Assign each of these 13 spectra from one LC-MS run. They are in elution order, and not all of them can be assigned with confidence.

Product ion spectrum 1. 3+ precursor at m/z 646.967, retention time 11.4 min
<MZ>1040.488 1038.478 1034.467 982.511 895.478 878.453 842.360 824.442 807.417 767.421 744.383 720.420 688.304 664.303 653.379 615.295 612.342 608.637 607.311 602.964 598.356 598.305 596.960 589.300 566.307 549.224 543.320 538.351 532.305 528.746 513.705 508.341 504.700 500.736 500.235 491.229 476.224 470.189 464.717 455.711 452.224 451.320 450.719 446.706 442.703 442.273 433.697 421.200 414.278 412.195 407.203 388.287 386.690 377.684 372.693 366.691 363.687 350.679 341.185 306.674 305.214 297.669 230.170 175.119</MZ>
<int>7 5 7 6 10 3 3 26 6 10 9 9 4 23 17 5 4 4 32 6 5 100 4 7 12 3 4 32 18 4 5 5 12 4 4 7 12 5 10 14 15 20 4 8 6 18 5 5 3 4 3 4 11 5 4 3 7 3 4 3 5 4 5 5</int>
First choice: [TMTpro]-HTS[Phospho]C[Carbamidomethyl]SSAGNDSK[TMTpro]
Estimated confidence: fairly high, 95%
Modified residues: a TMTpro tag on the N-terminus, phosphorylation on S3, carbamidomethylation on C4 and a TMTpro tag on K12; Formula: C62[13C]14H126N19[15N]4O31PS; Taxon: Homo sapiens; Residues whose order the peaks leave open: C4-S5
Matched peaks: 305.214 is whole tag, 306.674 is b3-H3PO4(2+), 386.690 is b4-H3PO4(2+), 414.278 is a1, 442.273 is b1, 451.320 is y1, 470.189 is b5-H2O(2+), 513.705 is b6-H2O(2+), 538.351 is y2, 543.320 is b2, 549.224 is b7-H2O(2+), 612.342 is b3-H3PO4, 615.295 is y9(2+), 653.379 is y3, 767.421 is y4, 807.417 is y5-NH3, 824.442 is y5, 878.453 is y6-NH3, 895.478 is y6, 982.511 is y7

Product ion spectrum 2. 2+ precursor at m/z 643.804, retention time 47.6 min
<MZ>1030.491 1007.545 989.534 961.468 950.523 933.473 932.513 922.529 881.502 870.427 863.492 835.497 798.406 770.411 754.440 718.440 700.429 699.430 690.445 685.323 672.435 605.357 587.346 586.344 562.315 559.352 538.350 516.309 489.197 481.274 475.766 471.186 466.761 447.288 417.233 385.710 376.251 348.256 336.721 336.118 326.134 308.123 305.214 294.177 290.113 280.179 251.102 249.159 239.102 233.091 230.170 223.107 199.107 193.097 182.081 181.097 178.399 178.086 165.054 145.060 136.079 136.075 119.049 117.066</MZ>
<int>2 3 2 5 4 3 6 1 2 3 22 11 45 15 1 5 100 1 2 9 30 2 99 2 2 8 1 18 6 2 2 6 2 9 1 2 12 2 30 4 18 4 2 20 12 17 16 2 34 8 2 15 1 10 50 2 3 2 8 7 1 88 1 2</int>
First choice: [TMTpro]-AAS[Phospho]AIYSGY
Estimated confidence: high, 99%
Modified residues: a TMTpro tag on the N-terminus and phosphorylation on S3; Formula: C49[13C]7H85N10[15N]2O20P; Taxon: Homo sapiens; Peptide ends: one end was not made by the enzyme; Residues whose order the peaks leave open: S3-A4
Matched peaks: 117.066 is internal-SG-CO, 136.075 is Y immonium, 145.060 is internal-SG, 182.081 is y1, 223.107 is internal-YS-CO, 233.091 is internal-YS-H2O, 239.102 is y2, 251.102 is internal-YS, 305.214 is whole tag, 308.123 is y3-H2O, 326.134 is y3, 348.256 is a1, 376.251 is b1, 447.288 is b2, 471.186 is y4-H2O, 489.197 is y4, 516.309 is b3-H3PO4, 587.346 is b4-H3PO4, 685.323 is b4, 700.429 is b5-H3PO4, 770.411 is a5, 798.406 is b5, 863.492 is b6-H3PO4, 933.473 is a6, 950.523 is b7-H3PO4, 961.468 is b6, 1007.545 is b8-H3PO4, 1030.491 is b7-H2O

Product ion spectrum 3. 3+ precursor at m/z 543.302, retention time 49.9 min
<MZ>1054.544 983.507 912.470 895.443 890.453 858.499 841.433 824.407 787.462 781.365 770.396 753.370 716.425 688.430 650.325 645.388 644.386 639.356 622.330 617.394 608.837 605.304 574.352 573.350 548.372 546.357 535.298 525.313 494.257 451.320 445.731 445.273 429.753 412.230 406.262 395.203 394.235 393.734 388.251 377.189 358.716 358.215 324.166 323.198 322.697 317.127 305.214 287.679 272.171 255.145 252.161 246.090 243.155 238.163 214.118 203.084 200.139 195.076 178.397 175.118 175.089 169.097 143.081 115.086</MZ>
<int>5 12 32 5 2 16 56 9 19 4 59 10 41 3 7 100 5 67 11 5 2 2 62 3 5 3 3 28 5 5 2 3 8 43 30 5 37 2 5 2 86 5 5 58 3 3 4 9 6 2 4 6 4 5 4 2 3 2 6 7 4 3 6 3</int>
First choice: [TMTpro]-TPAAAAAMNLAS[Dehydrated]PR
Estimated confidence: fairly high, 90%
Modified residues: a TMTpro tag on the N-terminus and dehydration on S12; Formula: C64[13C]7H119N19[15N]2O20S; Taxon: Homo sapiens; Residues whose order the peaks leave open: P2-A3, A11-S12
Matched peaks: 115.086 is internal-AA-CO, 143.081 is internal-AA, 169.097 is internal-PA, 175.089 is internal-AM-CO, 175.118 is y1, 203.084 is internal-AM, 214.118 is internal-AAA, 246.090 is internal-MN, 255.145 is y2-NH3, 272.171 is y2, 305.214 is whole tag, 317.127 is internal-AMN, 324.166 is y3-NH3, 377.189 is y7-NH3(2+), 395.203 is y4-NH3, 406.262 is b1, 412.230 is y4, 525.313 is y5, 546.357 is a3, 574.352 is b3, 617.394 is a4, 622.330 is y6-NH3, 639.356 is y6, 645.388 is b4, 688.430 is a5, 716.425 is b5, 753.370 is y7-NH3, 770.396 is y7, 787.462 is b6, 824.407 is y8-NH3, 841.433 is y8, 858.499 is b7, 895.443 is y9-NH3, 912.470 is y9, 983.507 is y10, 1054.544 is y11

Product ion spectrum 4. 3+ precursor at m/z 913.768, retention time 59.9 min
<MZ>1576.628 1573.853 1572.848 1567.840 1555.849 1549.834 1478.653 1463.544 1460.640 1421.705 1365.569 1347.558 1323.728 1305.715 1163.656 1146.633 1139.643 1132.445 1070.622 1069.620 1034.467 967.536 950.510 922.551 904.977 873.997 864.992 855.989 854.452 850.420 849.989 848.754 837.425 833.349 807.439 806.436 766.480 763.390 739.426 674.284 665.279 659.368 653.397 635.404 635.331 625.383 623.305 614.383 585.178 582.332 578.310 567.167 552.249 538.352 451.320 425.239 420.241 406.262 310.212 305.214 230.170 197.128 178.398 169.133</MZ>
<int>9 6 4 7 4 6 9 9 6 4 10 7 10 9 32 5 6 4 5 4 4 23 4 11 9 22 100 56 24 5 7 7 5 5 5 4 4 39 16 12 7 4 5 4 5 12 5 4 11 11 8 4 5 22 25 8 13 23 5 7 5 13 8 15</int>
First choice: [TMTpro]-N[Deamidated]GT[Phospho]GQSSDSEDLPVLDNSSK[TMTpro]
Estimated confidence: fairly high, 90%
Modified residues: a TMTpro tag on the N-terminus, deamidation on N1, phosphorylation on T3 and a TMTpro tag on K20; Formula: C97[13C]14H182N25[15N]4O48P; Taxon: Homo sapiens; Residues whose order the peaks leave open: G2-D8, S9-D11, P13-V14
Matched peaks: 305.214 is whole tag, 310.212 is internal-LPV, 420.241 is b1, 425.239 is internal-DLPV, 451.320 is y1, 538.352 is y2, 582.332 is y8(2+), 625.383 is y3, 739.426 is y4, 837.425 is y5-NH3, 854.452 is y5, 950.510 is y6-NH3, 967.536 is y6, 1034.467 is b8-H3PO4, 1132.445 is b8, 1146.633 is y8-NH3, 1163.656 is y8, 1365.569 is b11-H3PO4, 1463.544 is b11, 1478.653 is b12-H3PO4, 1576.628 is b12

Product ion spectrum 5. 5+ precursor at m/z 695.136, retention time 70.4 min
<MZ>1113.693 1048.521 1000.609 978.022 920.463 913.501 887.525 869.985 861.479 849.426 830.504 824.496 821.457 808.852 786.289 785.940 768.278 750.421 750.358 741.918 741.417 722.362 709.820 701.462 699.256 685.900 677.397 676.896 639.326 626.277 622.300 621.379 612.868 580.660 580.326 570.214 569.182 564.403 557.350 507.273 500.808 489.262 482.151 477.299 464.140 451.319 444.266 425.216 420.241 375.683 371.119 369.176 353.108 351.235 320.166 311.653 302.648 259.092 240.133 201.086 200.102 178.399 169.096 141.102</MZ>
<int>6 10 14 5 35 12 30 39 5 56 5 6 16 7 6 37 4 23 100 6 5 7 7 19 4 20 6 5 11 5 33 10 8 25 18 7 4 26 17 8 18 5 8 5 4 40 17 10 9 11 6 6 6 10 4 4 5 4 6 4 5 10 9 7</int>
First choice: [TMTpro]-DSDQVAQS[Phospho]DGEESPAAEEQLLGEHIK[TMTpro] via the M+1 peak
Estimated confidence: fairly high, 95%
Modified residues: a TMTpro tag on the N-terminus, phosphorylation on S8 and a TMTpro tag on K26; Formula: C130[13C]14H231N34[15N]4O58P; Taxon: Homo sapiens; Residues whose order the peaks leave open: S8-E11
Matched peaks: 141.102 is internal-PA-CO, 169.096 is internal-PA, 200.102 is internal-AQ, 201.086 is internal-AE, 240.133 is internal-PAA, 259.092 is internal-EE, 351.235 is y3(2+), 369.176 is internal-PAAE, 420.241 is b1, 444.266 is y5(2+), 451.319 is y1, 489.262 is b2-H2O, 500.808 is y6(2+), 507.273 is b2, 557.350 is y7(2+), 564.403 is y2, 580.326 is y13(3+), 580.660 is y13(3+) M+1, 612.868 is y8-NH3(2+), 621.379 is y8(2+), 622.300 is b3, 626.277 is internal-PAAEEQ, 676.896 is y9-H2O(2+), 677.397 is y9-H2O(2+) M+1, 685.900 is y9(2+), 701.462 is y3, 722.362 is a4, 741.417 is y10-H2O(2+), 741.918 is y10-H2O(2+) M+1, 750.358 is b4, 750.421 is y10(2+), 785.940 is y11(2+), 821.457 is y12(2+), 830.504 is y4, 849.426 is b5, 861.479 is y13-NH3(2+), 869.985 is y13(2+), 887.525 is y5, 913.501 is y14(2+), 920.463 is b6, 978.022 is y15(2+), 1000.609 is y6, 1048.521 is b7, 1113.693 is y7

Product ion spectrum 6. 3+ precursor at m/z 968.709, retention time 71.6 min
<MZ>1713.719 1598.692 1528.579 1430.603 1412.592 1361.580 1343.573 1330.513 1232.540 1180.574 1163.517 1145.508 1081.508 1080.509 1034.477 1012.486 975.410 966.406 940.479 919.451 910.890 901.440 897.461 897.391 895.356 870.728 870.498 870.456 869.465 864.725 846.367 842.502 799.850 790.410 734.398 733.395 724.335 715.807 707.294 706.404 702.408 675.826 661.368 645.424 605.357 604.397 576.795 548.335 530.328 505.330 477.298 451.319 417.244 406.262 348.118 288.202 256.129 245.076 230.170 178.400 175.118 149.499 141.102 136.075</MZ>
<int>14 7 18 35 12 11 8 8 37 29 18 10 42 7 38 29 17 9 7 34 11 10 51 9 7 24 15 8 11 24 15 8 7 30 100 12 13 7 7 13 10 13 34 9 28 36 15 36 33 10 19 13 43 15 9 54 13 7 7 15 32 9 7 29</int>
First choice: [TMTpro]-TAAGEYDS[Phospho]VS[Phospho]ES[Phospho]EDEEMLEIR
Estimated confidence: high, 99%
Modified residues: a TMTpro tag on the N-terminus, phosphorylation on S8, phosphorylation on S10 and phosphorylation on S12; Formula: C104[13C]7H178N25[15N]2O55P3S; Taxon: Homo sapiens; Residues whose order the peaks leave open: S8-E11
Matched peaks: 136.075 is Y immonium, 175.118 is y1, 245.076 is internal-ED, 288.202 is y2, 406.262 is b1, 417.244 is y3, 477.298 is b2, 530.328 is y4, 548.335 is b3, 605.357 is b4, 661.368 is y5, 706.404 is a5, 734.398 is b5, 790.410 is y6, 869.465 is a6, 897.461 is b6, 901.440 is y7-H2O, 919.451 is y7, 1012.486 is b7, 1034.477 is y8, 1081.508 is b8-H3PO4, 1145.508 is y9-H2O, 1163.517 is y9, 1180.574 is b9-H3PO4, 1232.540 is y10-H3PO4, 1330.513 is y10, 1361.580 is y11-H3PO4, 1528.579 is y12-H3PO4

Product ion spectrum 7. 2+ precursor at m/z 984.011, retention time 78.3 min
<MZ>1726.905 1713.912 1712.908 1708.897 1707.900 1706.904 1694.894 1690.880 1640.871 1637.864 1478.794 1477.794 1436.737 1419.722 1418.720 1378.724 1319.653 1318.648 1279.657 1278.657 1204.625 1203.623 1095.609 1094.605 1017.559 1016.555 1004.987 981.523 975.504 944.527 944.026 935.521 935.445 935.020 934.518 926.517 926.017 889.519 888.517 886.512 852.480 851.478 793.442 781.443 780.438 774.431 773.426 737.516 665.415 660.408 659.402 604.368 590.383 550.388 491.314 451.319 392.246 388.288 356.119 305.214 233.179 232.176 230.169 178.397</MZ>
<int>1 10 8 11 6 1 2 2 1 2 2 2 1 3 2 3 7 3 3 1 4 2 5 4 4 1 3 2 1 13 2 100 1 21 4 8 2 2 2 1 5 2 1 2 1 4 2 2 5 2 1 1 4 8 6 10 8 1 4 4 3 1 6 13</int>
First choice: [TMTpro]-SVVS[Phospho]DLEADDVK[TMTpro] via the M+2 peak
Estimated confidence: fairly high, 90%
Modified residues: a TMTpro tag on the N-terminus, phosphorylation on S4 and a TMTpro tag on K12; Formula: C69[13C]14H140N15[15N]4O32P; Taxon: Homo sapiens; Residues whose order the peaks leave open: S4-E7
Matched peaks: 305.214 is whole tag, 392.246 is b1, 451.319 is y1, 491.314 is b2, 550.388 is y2, 590.383 is b3, 659.402 is b4-H3PO4, 660.408 is b4-H3PO4 M+1, 665.415 is y3, 774.431 is b5-H3PO4, 780.438 is y4, 781.443 is y4 M+1, 851.478 is y5, 852.480 is y5 M+1, 1016.555 is b7-H3PO4, 1017.559 is b7-H3PO4 M+1

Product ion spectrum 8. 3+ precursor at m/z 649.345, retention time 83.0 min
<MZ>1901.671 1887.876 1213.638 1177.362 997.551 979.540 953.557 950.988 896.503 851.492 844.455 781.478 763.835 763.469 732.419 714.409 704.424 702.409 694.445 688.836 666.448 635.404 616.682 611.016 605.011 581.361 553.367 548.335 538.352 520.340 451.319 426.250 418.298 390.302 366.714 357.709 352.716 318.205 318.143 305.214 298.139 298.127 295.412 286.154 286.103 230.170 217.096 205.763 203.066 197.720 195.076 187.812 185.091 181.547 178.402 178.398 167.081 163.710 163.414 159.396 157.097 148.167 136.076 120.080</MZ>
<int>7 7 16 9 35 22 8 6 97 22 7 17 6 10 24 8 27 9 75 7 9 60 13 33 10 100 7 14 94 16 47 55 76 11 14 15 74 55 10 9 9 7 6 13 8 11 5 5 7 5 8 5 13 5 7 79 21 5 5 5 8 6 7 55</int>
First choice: [TMTpro]-IYISN[Deamidated]T[Phospho]FSPSK[TMTpro]
Estimated confidence: medium, 65%
Not ruled out: [TMTpro]-IYISNTFS[Phospho]PSK[TMTpro] via the M+1 peak (very low, 5%); anything else (very low, 30%)
Matched peaks, assuming the first: 120.080 is F immonium, 136.076 is Y immonium, 157.097 is internal-SP-CO, 167.081 is internal-SP-H2O, 185.091 is internal-SP, 203.066 is internal-SN[Deamidated], 305.214 is whole tag, 318.205 is y3(2+), 352.716 is y4-H2O(2+), 390.302 is a1, 418.298 is b1, 426.250 is y5-H2O(2+), 451.319 is y1, 520.340 is y2-H2O, 538.352 is y2, 553.367 is a2, 581.361 is b2, 616.682 is p-H3PO4(3+), 635.404 is y3, 666.448 is a3, 694.445 is b3, 704.424 is y4-H2O, 763.469 is b4-H2O, 781.478 is b4, 851.492 is y5-H2O, 896.503 is b5, 979.540 is b6-H3PO4, 1213.638 is b8-H3PO4

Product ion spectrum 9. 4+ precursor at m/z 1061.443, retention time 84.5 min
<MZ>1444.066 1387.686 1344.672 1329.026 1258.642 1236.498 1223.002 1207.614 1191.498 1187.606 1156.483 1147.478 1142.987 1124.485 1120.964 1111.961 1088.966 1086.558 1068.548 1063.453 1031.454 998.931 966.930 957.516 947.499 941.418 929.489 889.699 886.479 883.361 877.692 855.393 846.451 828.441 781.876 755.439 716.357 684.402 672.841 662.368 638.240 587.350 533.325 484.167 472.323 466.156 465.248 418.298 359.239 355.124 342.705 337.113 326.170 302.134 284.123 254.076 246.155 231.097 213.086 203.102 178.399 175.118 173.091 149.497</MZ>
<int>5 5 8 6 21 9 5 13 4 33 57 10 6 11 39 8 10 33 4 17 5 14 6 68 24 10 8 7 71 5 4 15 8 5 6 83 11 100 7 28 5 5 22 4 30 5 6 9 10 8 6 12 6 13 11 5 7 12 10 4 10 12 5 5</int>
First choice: [TMTpro]-IDEPSTPYHSMM[Oxidation]GDDEDAC[Carbamidomethyl]S[Phospho]DTEATEAMAPDILAR via the M+1 peak
Estimated confidence: low, 50%
Not ruled out: [TMTpro]-IDEPSTPYHSMM[Oxidation]GDDEDAC[Carbamidomethyl]SDT[Phospho]EATEAMAPDILAR via the M+1 peak (low, 40%); [TMTpro]-IDEPSTPYHSM[Oxidation]MGDDEDAC[Carbamidomethyl]S[Phospho]DTEATEAMAPDILAR via the M+1 peak (very low, 5%)
Same sequence; the site is what is uncertain.
Taxon: Homo sapiens
Matched peaks, assuming the first: 173.091 is internal-AT, 175.118 is y1, 203.102 is internal-TE-CO, 213.086 is internal-PD, 231.097 is internal-TE, 246.155 is y2, 284.123 is internal-APD, 302.134 is internal-TEA, 326.170 is internal-PDI, 342.705 is y6(2+), 359.239 is y3, 418.298 is b1, 472.323 is y4, 533.325 is b2, 587.350 is y5, 662.368 is b3, 672.841 is b9(2+), 684.402 is y6, 716.357 is b10(2+), 755.439 is y7, 781.876 is b11(2+), 828.441 is b5-H2O, 846.451 is b5, 855.393 is b12(2+), 886.479 is y8, 929.489 is b6-H2O, 941.418 is b14(2+), 947.499 is b6, 957.516 is y9, 998.931 is b15(2+), 1063.453 is b16(2+), 1068.548 is y10-H2O, 1086.558 is y10, 1111.961 is b17-H2O(2+), 1120.964 is b17(2+), 1147.478 is b18-H2O(2+), 1156.483 is b18(2+), 1187.606 is y11, 1207.614 is b8, 1236.498 is b19(2+), 1258.642 is y12, 1344.672 is b9, 1387.686 is y13

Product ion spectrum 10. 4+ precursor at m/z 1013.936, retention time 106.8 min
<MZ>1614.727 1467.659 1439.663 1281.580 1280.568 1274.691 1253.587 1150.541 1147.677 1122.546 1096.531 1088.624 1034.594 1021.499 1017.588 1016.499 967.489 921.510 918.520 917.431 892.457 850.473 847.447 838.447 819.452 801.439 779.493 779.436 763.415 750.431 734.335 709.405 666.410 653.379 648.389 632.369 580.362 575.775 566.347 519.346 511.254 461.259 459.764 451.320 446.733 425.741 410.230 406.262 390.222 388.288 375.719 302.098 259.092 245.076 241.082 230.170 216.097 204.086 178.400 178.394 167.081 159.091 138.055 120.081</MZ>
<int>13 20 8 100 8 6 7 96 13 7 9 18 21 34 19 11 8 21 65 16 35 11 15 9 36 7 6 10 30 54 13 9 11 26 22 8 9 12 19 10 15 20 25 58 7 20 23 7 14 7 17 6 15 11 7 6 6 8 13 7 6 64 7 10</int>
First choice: [TMTpro]-TLEDEEEMWFNTDEDDMEDGEAVVS[Phospho]PSDK[TMTpro] via the M+2 peak
Estimated confidence: high, 98%
Modified residues: a TMTpro tag on the N-terminus, phosphorylation on S25 and a TMTpro tag on K29; Formula: C155[13C]14H255N34[15N]4O70PS2; Taxon: Homo sapiens; Residues whose order the peaks leave open: N11-V23
Matched peaks: 120.081 is F immonium, 159.091 is W immonium, 216.097 is internal-NT, 241.082 is internal-EE-H2O, 245.076 is internal-ED, 259.092 is internal-EE, 302.098 is internal-EDG, 375.719 is y4(2+), 406.262 is b1, 410.230 is y5-H3PO4(2+), 451.320 is y1, 459.764 is y6-H3PO4(2+), 519.346 is b2, 566.347 is y2, 648.389 is b3, 653.379 is y3, 750.431 is y4, 763.415 is b4, 819.452 is y5-H3PO4, 892.457 is b5, 917.431 is y5, 918.520 is y6-H3PO4, 1016.499 is y6, 1017.588 is y7-H3PO4, 1021.499 is b6, 1088.624 is y8-H3PO4, 1122.546 is a7, 1150.541 is b7, 1253.587 is a8, 1274.691 is y10-H3PO4, 1281.580 is b8, 1439.663 is a9, 1467.659 is b9, 1614.727 is b10

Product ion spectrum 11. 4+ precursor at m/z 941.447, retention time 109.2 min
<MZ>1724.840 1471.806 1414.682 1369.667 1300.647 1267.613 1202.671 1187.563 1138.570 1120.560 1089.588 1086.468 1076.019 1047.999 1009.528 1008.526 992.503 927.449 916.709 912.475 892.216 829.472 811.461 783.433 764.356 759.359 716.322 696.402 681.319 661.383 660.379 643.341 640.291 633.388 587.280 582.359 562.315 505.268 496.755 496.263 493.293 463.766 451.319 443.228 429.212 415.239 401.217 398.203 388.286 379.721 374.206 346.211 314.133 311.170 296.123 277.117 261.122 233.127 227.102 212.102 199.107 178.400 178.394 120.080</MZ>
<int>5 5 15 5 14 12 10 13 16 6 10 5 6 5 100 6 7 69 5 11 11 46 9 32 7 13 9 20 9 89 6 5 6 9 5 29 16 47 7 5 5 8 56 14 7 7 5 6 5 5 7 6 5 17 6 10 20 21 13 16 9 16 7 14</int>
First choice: [TMTpro]-STS[Phospho]VPAPYIS[Phospho]VTPDASPNVFEEPESNMK[TMTpro] via the M+1 peak
Estimated confidence: low, 40%
Not ruled out: [TMTpro]-STS[Phospho]VPAPYISVT[Phospho]PDASPNVFEEPESNMK[TMTpro] via the M+1 peak (low, 40%); [TMTpro]-STS[Phospho]VPAPYISVTPDAS[Phospho]PNVFEEPESNMK[TMTpro] via the M+1 peak (very low, 10%)
Same sequence; the site is what is uncertain.
Taxon: Homo sapiens
Matched peaks, assuming the first: 120.080 is F immonium, 199.107 is internal-TP, 212.102 is internal-PN, 227.102 is internal-EP, 233.127 is internal-PY-CO, 261.122 is internal-PY, 277.117 is internal-FE, 296.123 is internal-TPD-H2O, 311.170 is internal-PNV, 314.133 is internal-TPD, 374.206 is internal-PYI, 398.203 is internal-SPNV, 429.212 is internal-PAPY, 451.319 is y1, 493.293 is b2, 496.263 is y6-H2O(2+), 496.755 is y6-NH3(2+), 505.268 is y6(2+), 562.315 is b3-H3PO4, 582.359 is y2, 587.280 is internal-PNVFE, 661.383 is b4-H3PO4, 696.402 is y3, 716.322 is internal-PNVFEE, 759.359 is b4, 783.433 is y4, 829.472 is b6-H3PO4, 912.475 is y5, 927.449 is b6, 992.503 is y6-NH3, 1009.528 is y6, 1047.999 is y16(2+), 1089.588 is b8-H3PO4, 1120.560 is y7-H2O, 1138.570 is y7, 1187.563 is b8, 1202.671 is b9-H3PO4, 1267.613 is y8, 1300.647 is b9, 1369.667 is b10-H3PO4, 1414.682 is y9, 1724.840 is y12

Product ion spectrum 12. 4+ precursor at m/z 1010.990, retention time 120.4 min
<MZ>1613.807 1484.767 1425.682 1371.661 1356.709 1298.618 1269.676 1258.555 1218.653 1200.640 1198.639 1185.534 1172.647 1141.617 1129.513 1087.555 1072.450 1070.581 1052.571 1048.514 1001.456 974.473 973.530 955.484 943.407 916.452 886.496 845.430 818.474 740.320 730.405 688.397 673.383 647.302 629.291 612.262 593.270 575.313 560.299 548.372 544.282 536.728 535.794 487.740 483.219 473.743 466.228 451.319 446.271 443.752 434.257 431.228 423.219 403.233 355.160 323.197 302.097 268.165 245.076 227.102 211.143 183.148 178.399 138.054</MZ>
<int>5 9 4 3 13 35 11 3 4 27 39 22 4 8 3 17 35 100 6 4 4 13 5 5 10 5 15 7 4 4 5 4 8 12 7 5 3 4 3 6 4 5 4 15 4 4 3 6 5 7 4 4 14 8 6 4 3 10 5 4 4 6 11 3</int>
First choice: [TMTpro]-EGS[Phospho]LGDELLPLGYSEPEQQEGASAGAPSPTLELASR via the M+1 peak
Estimated confidence: high, 99%
Modified residues: a TMTpro tag on the N-terminus and phosphorylation on S3; Formula: C164[13C]7H273N42[15N]2O66P; Taxon: Homo sapiens; Residues whose order the peaks leave open: G2-D6, P10-E15, P16-Q19, G21-A22, P29-T30, L33-R36
Matched peaks: 183.148 is internal-LP-CO, 211.143 is internal-LP, 227.102 is internal-EP, 245.076 is internal-DE, 268.165 is internal-PLG, 302.097 is internal-GDE, 355.160 is internal-PEQ, 431.228 is internal-PLGY, 434.257 is b1, 443.752 is y8(2+), 446.271 is y4, 483.219 is internal-PEQQ, 535.794 is y10(2+), 560.299 is b3-H3PO4, 575.313 is y5, 612.262 is internal-PEQQE, 647.302 is internal-PLGYSE, 673.383 is b4-H3PO4, 688.397 is y6, 730.405 is b5-H3PO4, 845.430 is b6-H3PO4, 886.496 is y8, 943.407 is b6, 973.530 is y9, 974.473 is b7-H3PO4, 1048.514 is y21(2+), 1052.571 is y10-H2O, 1070.581 is y10, 1072.450 is b7, 1087.555 is b8-H3PO4, 1141.617 is y11, 1185.534 is b8, 1198.639 is y12, 1200.640 is b9-H3PO4, 1269.676 is y13, 1298.618 is b9, 1356.709 is y14, 1371.661 is y27(2+), 1484.767 is y16, 1613.807 is y17

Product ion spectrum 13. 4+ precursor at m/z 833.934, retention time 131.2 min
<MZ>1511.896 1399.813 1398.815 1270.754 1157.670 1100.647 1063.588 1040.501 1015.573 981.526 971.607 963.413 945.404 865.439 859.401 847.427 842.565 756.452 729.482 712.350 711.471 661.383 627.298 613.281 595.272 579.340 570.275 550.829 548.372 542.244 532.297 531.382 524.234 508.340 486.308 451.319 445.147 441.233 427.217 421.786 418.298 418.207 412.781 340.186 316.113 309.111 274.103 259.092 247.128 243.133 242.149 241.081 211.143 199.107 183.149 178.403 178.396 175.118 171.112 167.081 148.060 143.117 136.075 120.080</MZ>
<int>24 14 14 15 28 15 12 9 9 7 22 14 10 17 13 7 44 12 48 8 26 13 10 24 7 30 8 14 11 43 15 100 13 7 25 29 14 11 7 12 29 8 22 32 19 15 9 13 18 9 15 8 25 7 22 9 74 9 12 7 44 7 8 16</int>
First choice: [TMTpro]-IIPTLEEGLQLPS[Phospho]PTATSQLPLESDAVE
Estimated confidence: low, 60%
Not ruled out: [TMTpro]-IIPTLEEGLQLPSPTATS[Phospho]QLPLESDAVE (very low, 15%); [TMTpro]-IIPTLEEGLQLPSPTAT[Phospho]SQLPLESDAVE (very low, 5%); [TMTpro]-IIPTLEEGLQLPSPT[Phospho]ATSQLPLESDAVE (very low, 5%)
Same sequence; the site is what is uncertain.
Taxon: Homo sapiens
Matched peaks, assuming the first: 148.060 is y1, 247.128 is y2, 274.103 is internal-SDA, 316.113 is internal-EEG, 340.186 is internal-PLE, 418.298 is b1, 427.217 is internal-PLES, 441.233 is internal-PTLE, 531.382 is b2, 542.244 is internal-PLESD, 570.275 is internal-PTLEE, 613.281 is internal-PLESDA, 627.298 is internal-PTLEEG, 711.471 is b4-H2O, 729.482 is b4, 842.565 is b5, 859.401 is y8, 971.607 is b6, 1100.647 is b7, 1157.670 is b8, 1270.754 is b9, 1398.815 is b10, 1399.813 is b10 M+1, 1511.896 is b11

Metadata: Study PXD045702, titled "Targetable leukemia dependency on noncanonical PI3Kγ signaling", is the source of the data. organism=Homo sapiens. The study examines the dependency of acute leukemia cells on noncanonical PI3Kγ signaling, including PAK1 as a substrate, and the effects of the PI3Kγ inhibitor eganelisib. These runs are two injections of one TMTpro-18plex multiplexed phosphopeptide-enriched sample, so the conditions are mixed within each run. Sample conditions: extract: phosphopeptide enrichment (Fe-NTA). The enzyme used for digestion was trypsin. These are HCD spectra acquired on Orbitrap Fusion Lumos.